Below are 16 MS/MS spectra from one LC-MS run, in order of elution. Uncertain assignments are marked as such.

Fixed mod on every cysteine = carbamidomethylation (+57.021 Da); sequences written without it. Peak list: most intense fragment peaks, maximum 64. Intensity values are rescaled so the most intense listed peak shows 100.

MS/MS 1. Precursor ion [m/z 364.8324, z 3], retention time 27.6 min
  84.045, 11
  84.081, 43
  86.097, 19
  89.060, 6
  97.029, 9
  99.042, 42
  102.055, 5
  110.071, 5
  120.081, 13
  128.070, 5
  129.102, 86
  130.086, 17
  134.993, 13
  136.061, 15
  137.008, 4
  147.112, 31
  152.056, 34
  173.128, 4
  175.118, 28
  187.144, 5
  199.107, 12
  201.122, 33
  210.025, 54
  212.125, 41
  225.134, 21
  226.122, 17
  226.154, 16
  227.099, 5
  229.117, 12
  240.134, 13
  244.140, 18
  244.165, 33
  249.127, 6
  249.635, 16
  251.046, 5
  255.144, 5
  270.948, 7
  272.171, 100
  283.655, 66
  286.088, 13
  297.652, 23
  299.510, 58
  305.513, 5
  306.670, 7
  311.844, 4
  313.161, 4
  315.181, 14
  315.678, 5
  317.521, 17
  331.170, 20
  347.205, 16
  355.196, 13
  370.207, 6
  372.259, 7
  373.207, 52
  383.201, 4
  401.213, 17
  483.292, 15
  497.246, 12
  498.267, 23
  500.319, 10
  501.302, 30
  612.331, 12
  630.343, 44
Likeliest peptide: SRSPS(+79.97)PEPR (80%); or SRS(+79.97)PSPEPR (20%)
Positional isomers that this scan does not fully resolve.
Protein match: Tight junction protein 2 (TJP2, A0A1D5QPT5) | Protein positions: 321-329
Ion assignments, taking the likeliest candidate:
272.171	y2+
175.118	y1+
498.267	y4+
297.652	b6-H3PO4++
331.170	b3+
244.140	b2+
401.213	y3+
249.635	y4++
497.246	b5-H3PO4+
84.045	immonium E-H2O
249.127	b5-H3PO4++
255.144	y2-NH3+
102.055	immonium E
313.161	b3-H2O+
383.201	y3-H2O+

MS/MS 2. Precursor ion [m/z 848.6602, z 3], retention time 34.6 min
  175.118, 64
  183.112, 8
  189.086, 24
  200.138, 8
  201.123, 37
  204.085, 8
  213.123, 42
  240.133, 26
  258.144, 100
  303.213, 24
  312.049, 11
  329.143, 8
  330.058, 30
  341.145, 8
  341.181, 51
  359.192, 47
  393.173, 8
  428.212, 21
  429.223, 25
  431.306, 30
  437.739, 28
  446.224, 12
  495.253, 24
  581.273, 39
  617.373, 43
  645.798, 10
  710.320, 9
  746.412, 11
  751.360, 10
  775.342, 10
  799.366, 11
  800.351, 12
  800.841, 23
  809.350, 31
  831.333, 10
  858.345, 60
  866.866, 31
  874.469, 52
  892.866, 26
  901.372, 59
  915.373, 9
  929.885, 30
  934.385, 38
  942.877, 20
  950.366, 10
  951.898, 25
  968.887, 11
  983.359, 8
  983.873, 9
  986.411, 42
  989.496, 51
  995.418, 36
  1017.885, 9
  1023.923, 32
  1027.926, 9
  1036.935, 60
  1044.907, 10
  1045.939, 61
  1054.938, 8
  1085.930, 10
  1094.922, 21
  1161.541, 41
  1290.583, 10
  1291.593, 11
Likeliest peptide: TGVTSTS(+79.97)DS(+79.97)EEEGDDQEGEKKR (80%); or TGVTST(+79.97)SDS(+79.97)EEEGDDQEGEKKR (10%)
Positional isomers that this scan does not fully resolve.
Ion assignments, taking the likeliest candidate:
258.144	b3+
175.118	y1+
858.345	y14++
874.469	y7+
989.496	y8+
341.181	b4-H2O+
359.192	b4+
617.373	y5+
1161.541	y10+
581.273	y10++
201.123	internal VT
866.866	y15-H3PO4++
809.350	y14-H3PO4++
431.306	y3+
437.739	y7++
240.133	b3-H2O+
429.223	y7-NH3++
495.253	y8++
189.086	internal TS
303.213	y2+
1094.922	y19-H3PO4++
428.212	b5-H2O+
446.224	b5+
746.412	y6+
1291.593	y11+ M+1
950.366	y16-H3PO4++
1290.583	y11+
645.798	y11++
710.320	y12++
183.112	internal VT-H2O

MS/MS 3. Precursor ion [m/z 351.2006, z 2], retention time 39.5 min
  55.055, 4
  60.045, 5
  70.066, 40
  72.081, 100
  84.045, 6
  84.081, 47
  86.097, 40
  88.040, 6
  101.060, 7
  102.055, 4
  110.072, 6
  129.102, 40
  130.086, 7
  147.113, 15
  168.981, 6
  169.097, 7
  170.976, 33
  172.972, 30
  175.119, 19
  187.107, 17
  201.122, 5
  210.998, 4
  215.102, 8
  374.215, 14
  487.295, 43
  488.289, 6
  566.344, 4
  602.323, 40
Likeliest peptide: no reliable match

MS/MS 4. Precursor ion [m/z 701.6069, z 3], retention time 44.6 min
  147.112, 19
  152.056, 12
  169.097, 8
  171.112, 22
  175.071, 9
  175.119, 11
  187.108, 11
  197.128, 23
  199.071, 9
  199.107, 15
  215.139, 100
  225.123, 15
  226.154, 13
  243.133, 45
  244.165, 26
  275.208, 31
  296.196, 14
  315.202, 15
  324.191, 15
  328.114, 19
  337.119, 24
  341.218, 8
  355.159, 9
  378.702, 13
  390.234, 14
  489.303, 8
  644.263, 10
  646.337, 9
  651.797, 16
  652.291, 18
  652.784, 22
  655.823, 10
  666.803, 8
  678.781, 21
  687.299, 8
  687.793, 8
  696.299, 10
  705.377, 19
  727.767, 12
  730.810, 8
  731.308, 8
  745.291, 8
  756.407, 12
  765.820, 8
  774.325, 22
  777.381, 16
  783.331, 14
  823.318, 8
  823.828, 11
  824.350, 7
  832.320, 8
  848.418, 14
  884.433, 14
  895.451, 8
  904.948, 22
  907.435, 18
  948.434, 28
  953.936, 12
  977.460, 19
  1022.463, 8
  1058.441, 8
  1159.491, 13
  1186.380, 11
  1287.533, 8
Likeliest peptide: ELVSSS(+79.97)S(+79.97)SGSDSDSEVDKK (25%); or ELVSSS(+79.97)SS(+79.97)GSDSDSEVDKK (20%); or ELVSSSS(+79.97)S(+79.97)GSDSDSEVDKK (15%); or ELVSSSS(+79.97)SGS(+79.97)DSDSEVDKK (10%)
Positional isomers that this scan does not fully resolve.
Ion assignments, taking the likeliest candidate:
215.139	a2+
243.133	b2+
275.208	y2+
147.112	y1+
705.377	y6+
907.435	y8+
324.191	b3-H2O+
225.123	b2-H2O+
390.234	y3+
187.108	y3-NH3++
489.303	y4+
1022.463	y9+
745.291	y14-H3PO4++
832.320	y16-H3PO4++

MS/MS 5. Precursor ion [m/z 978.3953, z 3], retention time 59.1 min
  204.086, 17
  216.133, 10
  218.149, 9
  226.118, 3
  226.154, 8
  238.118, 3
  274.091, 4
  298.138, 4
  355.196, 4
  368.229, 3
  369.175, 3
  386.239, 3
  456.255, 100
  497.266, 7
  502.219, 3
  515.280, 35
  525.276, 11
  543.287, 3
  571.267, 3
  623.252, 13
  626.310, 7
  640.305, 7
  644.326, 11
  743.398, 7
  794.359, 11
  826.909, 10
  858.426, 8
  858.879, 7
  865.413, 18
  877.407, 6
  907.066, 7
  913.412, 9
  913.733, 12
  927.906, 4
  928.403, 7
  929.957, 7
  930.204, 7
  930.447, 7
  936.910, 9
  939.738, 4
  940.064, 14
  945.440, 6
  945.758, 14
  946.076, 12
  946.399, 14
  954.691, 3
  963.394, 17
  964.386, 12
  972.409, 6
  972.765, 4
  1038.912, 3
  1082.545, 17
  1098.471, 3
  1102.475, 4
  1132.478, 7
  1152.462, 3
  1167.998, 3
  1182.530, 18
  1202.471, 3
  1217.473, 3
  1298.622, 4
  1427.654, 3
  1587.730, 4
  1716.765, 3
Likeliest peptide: LGSKEEVDEDRDVDESS(+79.97)PQDS(+79.97)PPSR (90%); or LGSKEEVDEDRDVDES(+79.97)SPQDS(+79.97)PPSR (5%)
Positional isomers that this scan does not fully resolve.
Ion assignments, taking the likeliest candidate:
456.255	y4+
515.280	b5+
865.413	y8-H3PO4+
963.394	y8+
623.252	y5+
525.276	y5-H3PO4+
644.326	b6+
794.359	b14++
216.133	internal SK
936.910	b17-H3PO4++
858.426	b8+
626.310	b6-H2O+
640.305	y6-H3PO4+
497.266	b5-H2O+
858.879	b15++
743.398	b7+
972.409	precursor-H2O+++
1587.730	b14+
1102.475	b10+
1098.471	b19++
1716.765	b15+
226.118	internal PQ
368.229	b4-H2O+
386.239	b4+

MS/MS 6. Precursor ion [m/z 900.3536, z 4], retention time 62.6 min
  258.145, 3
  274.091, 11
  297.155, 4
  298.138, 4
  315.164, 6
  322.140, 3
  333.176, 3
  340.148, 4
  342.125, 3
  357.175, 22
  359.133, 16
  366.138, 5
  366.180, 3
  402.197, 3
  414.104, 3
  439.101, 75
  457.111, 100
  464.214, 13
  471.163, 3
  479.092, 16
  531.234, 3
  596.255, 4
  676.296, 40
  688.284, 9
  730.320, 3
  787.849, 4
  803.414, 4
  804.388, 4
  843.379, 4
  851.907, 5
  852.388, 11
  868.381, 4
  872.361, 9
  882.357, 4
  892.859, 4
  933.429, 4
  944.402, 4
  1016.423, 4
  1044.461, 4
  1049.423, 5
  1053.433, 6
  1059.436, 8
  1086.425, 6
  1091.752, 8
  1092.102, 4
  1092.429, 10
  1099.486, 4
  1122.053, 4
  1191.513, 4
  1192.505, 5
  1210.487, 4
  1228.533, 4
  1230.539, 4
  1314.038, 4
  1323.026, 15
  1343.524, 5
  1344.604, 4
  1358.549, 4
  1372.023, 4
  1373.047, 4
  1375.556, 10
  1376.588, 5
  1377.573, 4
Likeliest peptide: NLESEGKPEDEGS(+79.97)TEDEAKS(+79.97)DEEEKPDMEGK (60%); or NLESEGKPEDEGST(+79.97)EDEAKS(+79.97)DEEEKPDMEGK (30%)
Positional isomers that this scan does not fully resolve.
Protein match: Transcription elongation factor A like 5 (TCEAL5, F6XD25) | Protein positions: 17-47
Ion assignments, taking the likeliest candidate:
676.296	y6+
357.175	b3+
464.214	y4+
1375.556	y12-H3PO4+
688.284	y12-H3PO4++
315.164	y3-H2O+
340.148	b3-NH3+
1191.513	y10+
804.388	y7+
933.429	y8+
1228.533	b11+
1044.461	y9-H2O+
1372.023	y24-H3PO4++
1099.486	b10+
787.849	y14-H3PO4++
596.255	y10++
333.176	y3+
402.197	internal SEGK
342.125	internal PED

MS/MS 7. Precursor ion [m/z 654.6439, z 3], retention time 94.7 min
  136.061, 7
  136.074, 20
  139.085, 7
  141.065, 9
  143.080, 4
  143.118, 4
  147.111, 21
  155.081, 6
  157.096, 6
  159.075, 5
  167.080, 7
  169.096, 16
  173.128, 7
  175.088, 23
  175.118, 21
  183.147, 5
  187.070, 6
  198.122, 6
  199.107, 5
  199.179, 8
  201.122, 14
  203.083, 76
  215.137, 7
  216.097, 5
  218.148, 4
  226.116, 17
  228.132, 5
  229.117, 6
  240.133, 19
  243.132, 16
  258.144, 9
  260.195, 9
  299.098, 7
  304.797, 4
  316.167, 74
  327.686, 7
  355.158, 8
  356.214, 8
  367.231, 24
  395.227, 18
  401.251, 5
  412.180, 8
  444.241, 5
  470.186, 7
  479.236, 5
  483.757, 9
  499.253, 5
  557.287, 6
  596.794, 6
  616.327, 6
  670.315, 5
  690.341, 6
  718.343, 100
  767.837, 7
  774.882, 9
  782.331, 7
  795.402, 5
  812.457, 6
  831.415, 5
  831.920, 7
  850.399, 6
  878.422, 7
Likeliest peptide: no reliable match

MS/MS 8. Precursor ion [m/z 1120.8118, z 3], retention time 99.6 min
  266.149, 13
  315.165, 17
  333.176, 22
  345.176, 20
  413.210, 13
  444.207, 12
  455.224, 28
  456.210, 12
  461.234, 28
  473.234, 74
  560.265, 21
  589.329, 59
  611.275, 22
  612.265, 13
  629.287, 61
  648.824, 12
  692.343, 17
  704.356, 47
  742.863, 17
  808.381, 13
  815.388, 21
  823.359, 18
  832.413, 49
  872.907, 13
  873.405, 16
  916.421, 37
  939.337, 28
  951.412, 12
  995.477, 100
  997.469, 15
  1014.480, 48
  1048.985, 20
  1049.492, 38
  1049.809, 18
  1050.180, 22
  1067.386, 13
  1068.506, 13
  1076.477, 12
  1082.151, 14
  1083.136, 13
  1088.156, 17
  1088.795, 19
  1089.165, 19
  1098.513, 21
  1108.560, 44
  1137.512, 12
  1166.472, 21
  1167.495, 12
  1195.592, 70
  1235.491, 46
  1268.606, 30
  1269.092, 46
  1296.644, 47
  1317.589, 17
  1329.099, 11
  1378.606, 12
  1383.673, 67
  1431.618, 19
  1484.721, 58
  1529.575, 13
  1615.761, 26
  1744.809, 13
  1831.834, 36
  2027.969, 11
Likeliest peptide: SEKQSS(+79.97)PDQVS(+79.97)PVSEMTSTSLYQDKQEGK (98%)
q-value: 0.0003
Ion assignments:
995.477	y8+
473.234	b4+
1195.592	y10+
1383.673	y12+
629.287	b6-H3PO4+
589.329	y5+
1484.721	y13+
832.413	y7+
1014.480	y18++
704.356	y6+
1296.644	y11+
1235.491	b11-H3PO4+
1108.560	y9+
1049.492	y19-H3PO4++ M+1
916.421	y16++
1831.834	y16+
1268.606	y23-H3PO4++
455.224	b4-H2O+
461.234	y4+
939.337	b8+
1615.761	y14+
333.176	y3+
1166.472	b10+
560.265	b5+
815.388	y7-NH3+
345.176	b3+
1048.985	y19-H3PO4++
1431.618	b13-H3PO4+
742.863	y13++
315.165	y3-H2O+
1088.156	precursor-H3PO4+++
692.343	y12++
1317.589	y23++
873.405	y15++ M+1
808.381	y14++
1529.575	b13+
1744.809	y15+
872.907	y15++
444.207	y4-NH3+
648.824	y11++
456.210	b4-NH3+
2027.969	y18+

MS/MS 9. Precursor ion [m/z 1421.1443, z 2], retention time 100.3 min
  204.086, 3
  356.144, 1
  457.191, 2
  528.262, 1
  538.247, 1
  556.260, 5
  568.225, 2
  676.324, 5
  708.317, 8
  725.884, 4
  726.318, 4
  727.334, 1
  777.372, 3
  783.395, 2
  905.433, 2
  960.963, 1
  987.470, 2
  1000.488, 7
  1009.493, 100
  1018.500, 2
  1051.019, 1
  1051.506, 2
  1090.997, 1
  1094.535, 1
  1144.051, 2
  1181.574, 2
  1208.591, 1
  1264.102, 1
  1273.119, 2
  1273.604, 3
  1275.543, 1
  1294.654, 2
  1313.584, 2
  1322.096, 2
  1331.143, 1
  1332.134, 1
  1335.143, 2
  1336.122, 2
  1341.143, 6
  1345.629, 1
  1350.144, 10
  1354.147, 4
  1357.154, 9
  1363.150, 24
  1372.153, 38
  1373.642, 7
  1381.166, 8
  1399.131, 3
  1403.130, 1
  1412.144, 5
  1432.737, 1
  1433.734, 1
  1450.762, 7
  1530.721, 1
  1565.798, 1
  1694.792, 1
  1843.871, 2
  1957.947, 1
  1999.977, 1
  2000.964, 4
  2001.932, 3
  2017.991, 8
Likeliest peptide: TPEEVST(+79.97)PPEEDRLYLQTPTSSER (98%)
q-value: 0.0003
Ion assignments:
1009.493	y17++
1372.153	precursor-H3PO4++
2017.991	y17+
1000.488	y9-H2O+
1450.762	y12+
1412.144	precursor-H2O++
556.260	b5+
676.324	y6+
726.318	b7-H3PO4+
2000.964	y17-NH3+
725.884	y12++
777.372	y7+
568.225	internal PPEED
1181.574	y10+
1273.119	y22-H3PO4++
1294.654	y11+
1018.500	y9+
457.191	b4+
1313.584	y22-NH3++
905.433	y8+
1322.096	y22++
1144.051	y20-H3PO4++
783.395	y13++
1208.591	y21-H3PO4++
1433.734	y12-NH3+
1051.019	y18-H3PO4++
538.247	b5-H2O+
528.262	a5+
1999.977	y17-H2O+
1432.737	y12-H2O+
1565.798	y13+
960.963	y16++
1094.535	y19-H3PO4++
356.144	internal PEE
1090.997	y18-H2O++

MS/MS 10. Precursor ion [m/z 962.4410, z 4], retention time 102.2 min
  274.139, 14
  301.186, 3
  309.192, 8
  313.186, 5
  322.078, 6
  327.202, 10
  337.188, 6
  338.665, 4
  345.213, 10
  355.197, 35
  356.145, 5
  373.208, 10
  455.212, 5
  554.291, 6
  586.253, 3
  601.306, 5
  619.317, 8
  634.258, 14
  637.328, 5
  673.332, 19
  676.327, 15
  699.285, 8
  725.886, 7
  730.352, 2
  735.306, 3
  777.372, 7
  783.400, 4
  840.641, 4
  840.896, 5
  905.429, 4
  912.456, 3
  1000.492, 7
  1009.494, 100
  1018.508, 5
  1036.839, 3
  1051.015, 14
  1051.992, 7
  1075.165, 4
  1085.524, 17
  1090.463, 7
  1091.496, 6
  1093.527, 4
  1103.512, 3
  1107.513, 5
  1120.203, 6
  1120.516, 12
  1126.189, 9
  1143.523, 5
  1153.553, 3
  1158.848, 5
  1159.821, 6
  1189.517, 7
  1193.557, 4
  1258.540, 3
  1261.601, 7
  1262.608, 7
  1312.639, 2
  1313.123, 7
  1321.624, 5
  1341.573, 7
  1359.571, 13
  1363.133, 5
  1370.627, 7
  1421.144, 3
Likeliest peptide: ATTVPGS(+79.97)PSKTPEEVST(+79.97)PPEEDRLYLQTPTSSER (70%); or ATTVPGSPS(+79.97)KTPEEVST(+79.97)PPEEDRLYLQTPTSSER (10%)
Positional isomers that this scan does not fully resolve.
Ion assignments, taking the likeliest candidate:
1009.494	y17++
355.197	b4-H2O+
673.332	y17+++
676.327	y6+
274.139	b3+
634.258	internal PGS(+79.97)PSK
1051.015	y18-H3PO4++
373.208	b4+
345.213	a4+
327.202	internal KTP
309.192	internal KTP-H2O
725.886	y12++
1000.492	y9-H2O+
777.372	y7+
1370.627	y23++
322.078	internal PGS(+79.97)
1091.496	y18-NH3++
1143.523	y19++
313.186	internal PSK
1107.513	b11+
1321.624	y23-H3PO4++
356.145	internal PEE
1158.848	y30+++
1018.508	y9+
455.212	internal PEEV
783.400	y13++
905.429	y8+
338.665	y6++
1421.144	y24++

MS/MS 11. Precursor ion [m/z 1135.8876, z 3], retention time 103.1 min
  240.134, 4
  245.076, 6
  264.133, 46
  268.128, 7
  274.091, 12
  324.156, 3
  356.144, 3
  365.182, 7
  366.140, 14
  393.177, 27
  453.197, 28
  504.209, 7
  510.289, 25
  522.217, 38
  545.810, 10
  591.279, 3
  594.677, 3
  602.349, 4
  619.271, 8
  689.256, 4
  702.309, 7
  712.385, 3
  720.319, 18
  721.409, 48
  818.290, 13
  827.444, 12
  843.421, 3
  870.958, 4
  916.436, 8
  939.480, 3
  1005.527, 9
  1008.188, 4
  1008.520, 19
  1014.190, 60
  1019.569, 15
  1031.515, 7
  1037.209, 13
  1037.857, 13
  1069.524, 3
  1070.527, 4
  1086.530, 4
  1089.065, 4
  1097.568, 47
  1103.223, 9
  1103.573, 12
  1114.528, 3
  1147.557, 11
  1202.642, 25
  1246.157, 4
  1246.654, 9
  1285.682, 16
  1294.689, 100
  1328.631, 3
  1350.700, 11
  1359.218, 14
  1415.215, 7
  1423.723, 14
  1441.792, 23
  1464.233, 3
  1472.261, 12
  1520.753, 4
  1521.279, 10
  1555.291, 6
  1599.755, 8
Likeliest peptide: no reliable match

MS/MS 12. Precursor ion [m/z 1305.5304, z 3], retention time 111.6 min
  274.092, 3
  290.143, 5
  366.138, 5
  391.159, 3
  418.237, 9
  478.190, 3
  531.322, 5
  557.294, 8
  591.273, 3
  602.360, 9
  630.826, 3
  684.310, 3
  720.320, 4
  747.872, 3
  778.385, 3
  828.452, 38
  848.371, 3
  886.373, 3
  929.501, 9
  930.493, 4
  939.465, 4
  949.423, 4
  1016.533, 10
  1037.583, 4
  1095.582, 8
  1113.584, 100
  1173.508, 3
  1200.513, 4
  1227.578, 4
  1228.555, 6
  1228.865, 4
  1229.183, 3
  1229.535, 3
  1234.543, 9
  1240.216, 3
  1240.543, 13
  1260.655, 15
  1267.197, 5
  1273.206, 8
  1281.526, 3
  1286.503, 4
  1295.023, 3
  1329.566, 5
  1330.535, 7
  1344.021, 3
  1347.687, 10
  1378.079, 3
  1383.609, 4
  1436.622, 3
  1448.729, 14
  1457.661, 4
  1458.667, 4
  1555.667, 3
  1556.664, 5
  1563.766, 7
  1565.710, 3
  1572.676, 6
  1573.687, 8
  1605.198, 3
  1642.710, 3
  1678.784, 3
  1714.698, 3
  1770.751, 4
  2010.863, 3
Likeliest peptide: GFADSLEQTNHEKDS(+79.97)ES(+79.97)SNDDTSFPSTPEAIKDR (35%); or GFADSLEQTNHEKDSES(+79.97)S(+79.97)NDDTSFPSTPEAIKDR (35%); or GFADSLEQTNHEKDS(+79.97)ESS(+79.97)NDDTSFPSTPEAIKDR (30%)
Positional isomers that this scan does not fully resolve.
Ion assignments, taking the likeliest candidate:
1113.584	y10+
828.452	y7+
1260.655	y11+
1448.729	y13+
1016.533	y9+
1347.687	y12+
602.360	y5+
929.501	y8+
418.237	y3+
1573.687	b14+ M+1
557.294	y10++
1095.582	y10-H2O+
1563.766	y14+
1572.676	b14+
1556.664	b14-NH3+ M+1
290.143	y2+
1329.566	b12+
531.322	y4+
1458.667	b13+ M+1
1457.661	b13+
1770.751	b16-H3PO4+
949.423	b9+
1200.513	b11+
720.320	b7+
1555.667	b14-NH3+
591.273	b6+
478.190	b5+
391.159	b4+
848.371	b8+
630.826	y11++
1678.784	y15+

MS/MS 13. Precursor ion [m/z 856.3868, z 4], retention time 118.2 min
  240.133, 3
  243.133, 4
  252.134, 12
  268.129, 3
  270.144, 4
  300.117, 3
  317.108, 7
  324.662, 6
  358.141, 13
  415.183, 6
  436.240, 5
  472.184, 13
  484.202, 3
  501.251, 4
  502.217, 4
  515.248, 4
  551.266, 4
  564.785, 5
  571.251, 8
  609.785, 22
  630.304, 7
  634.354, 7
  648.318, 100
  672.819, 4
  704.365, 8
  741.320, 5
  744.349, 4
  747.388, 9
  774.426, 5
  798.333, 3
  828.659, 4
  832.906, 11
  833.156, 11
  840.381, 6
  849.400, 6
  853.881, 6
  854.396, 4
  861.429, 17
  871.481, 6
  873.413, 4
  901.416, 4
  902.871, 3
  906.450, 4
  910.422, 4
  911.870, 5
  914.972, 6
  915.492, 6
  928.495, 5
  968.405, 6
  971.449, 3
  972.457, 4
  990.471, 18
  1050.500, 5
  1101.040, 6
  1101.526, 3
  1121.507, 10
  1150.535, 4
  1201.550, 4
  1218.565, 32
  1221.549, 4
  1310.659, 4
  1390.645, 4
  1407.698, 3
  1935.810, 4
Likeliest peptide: GGDSPDSS(+79.97)PEEQKSVIEIPTAPMENVPSTESK (55%); or GGDSPDSSPEEQKS(+79.97)VIEIPTAPMENVPSTESK (15%); or GGDSPDS(+79.97)SPEEQKSVIEIPTAPMENVPSTESK (15%); or GGDS(+79.97)PDSSPEEQKSVIEIPTAPMENVPSTESK (5%)
Positional isomers that this scan does not fully resolve.
Ion assignments, taking the likeliest candidate:
648.318	y6+
1218.565	y11+
609.785	y11++
990.471	y9+
861.429	y8+
472.184	internal PMEN
358.141	internal PME
252.134	internal PTA-H2O
1121.507	y10+
747.388	y7+
571.251	internal PMENV
630.304	y6-H2O+
317.108	b4+
415.183	internal PSTE
968.405	b18++
324.662	y6++
911.870	b17++
551.266	y5+
243.133	internal IE
270.144	internal PTA
1935.810	b18+
744.349	y14++
1390.645	y13+
972.457	y9-H2O+
300.117	internal DSP
484.202	internal PEEQ
902.871	b17-H2O++

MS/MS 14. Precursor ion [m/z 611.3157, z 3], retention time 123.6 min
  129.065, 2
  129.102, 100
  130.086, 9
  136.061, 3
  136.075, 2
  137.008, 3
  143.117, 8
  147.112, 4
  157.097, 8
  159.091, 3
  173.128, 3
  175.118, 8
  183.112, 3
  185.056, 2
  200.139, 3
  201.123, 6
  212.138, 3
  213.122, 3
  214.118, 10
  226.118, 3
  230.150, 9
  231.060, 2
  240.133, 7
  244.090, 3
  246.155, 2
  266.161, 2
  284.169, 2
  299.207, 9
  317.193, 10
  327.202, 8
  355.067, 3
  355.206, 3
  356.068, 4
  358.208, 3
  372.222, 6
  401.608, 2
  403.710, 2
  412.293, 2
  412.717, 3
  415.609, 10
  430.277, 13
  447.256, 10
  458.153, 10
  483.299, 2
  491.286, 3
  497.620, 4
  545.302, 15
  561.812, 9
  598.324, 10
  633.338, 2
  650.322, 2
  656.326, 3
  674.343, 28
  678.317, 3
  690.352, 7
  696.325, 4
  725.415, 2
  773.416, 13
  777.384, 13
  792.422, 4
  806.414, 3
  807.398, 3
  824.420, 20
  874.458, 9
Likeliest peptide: no confident match

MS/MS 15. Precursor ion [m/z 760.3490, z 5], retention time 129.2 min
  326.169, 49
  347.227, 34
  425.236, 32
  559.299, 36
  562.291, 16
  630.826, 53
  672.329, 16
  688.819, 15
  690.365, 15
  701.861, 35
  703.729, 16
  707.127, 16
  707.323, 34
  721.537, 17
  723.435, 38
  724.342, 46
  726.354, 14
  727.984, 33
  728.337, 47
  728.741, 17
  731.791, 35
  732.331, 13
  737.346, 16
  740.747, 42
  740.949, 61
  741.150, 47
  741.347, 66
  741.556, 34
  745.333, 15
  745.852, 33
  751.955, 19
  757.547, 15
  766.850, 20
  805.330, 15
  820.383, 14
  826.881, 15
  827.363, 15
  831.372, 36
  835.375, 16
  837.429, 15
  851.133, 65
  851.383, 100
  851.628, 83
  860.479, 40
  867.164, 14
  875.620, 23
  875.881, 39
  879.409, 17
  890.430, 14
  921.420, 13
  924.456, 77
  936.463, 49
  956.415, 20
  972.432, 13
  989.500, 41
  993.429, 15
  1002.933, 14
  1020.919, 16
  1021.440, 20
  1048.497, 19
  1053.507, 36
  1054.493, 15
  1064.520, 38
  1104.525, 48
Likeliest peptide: VAKPDLVHQEAVDKEESYES(+79.97)SGEHESLTM(+15.99)ESLK (65%); or VAKPDLVHQEAVDKEESYESS(+79.97)GEHESLTM(+15.99)ESLK (10%); or VAKPDLVHQEAVDKEES(+79.97)YESSGEHESLTM(+15.99)ESLK (10%)
Positional isomers that this scan does not fully resolve.
Ion assignments, taking the likeliest candidate:
924.456	y8+
741.347	precursor-H3PO4^5 M+3
740.949	precursor-H3PO4^5 M+1
326.169	internal PDL
741.150	precursor-H3PO4^5 M+2
724.342	y6+
740.747	precursor-H3PO4^5
989.500	y9-CH4SO+
860.479	b8+
723.435	b7+
831.372	y15-H3PO4++
1053.507	y9+
559.299	b10++
701.861	b13++
347.227	y3+
707.323	y6-NH3+
425.236	internal PDLV
766.850	y14-H3PO4++
956.415	y17-H3PO4++
1020.919	y18-H3PO4++
562.291	internal PDLVH
837.429	y7+
688.819	y12++
732.331	y13++

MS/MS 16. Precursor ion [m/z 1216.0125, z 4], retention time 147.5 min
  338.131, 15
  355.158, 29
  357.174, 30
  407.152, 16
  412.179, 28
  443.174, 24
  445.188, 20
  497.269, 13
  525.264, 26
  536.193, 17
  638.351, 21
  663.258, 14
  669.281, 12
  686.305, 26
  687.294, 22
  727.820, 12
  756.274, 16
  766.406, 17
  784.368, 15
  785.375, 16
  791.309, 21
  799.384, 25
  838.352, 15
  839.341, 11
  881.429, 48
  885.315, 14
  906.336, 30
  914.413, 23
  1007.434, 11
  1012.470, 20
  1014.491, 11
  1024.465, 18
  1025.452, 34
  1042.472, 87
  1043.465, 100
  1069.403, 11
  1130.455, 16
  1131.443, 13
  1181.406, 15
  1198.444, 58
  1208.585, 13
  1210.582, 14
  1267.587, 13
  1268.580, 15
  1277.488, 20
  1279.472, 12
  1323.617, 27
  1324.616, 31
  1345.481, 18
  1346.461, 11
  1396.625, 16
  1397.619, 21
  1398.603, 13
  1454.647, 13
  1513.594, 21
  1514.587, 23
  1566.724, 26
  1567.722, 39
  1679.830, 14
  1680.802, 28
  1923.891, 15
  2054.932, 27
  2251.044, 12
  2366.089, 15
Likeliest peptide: not identified

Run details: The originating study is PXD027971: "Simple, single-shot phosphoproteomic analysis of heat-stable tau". Species in the dataset: Macaca mulatta and Rattus norvegicus. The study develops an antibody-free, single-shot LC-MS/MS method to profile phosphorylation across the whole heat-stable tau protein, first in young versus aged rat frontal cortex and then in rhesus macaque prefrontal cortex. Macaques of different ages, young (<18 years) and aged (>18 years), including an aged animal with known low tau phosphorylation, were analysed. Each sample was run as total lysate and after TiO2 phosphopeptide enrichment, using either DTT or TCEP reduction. Sample details: material: dorsolateral prefrontal cortex; time: 19.5 years of age; age group: aged, low tau phosphorylation; extract: heat-stable fraction, TiO2 phosphopeptide enrichment. Enzyme used for proteolysis: trypsin. Acquired on Q Exactive.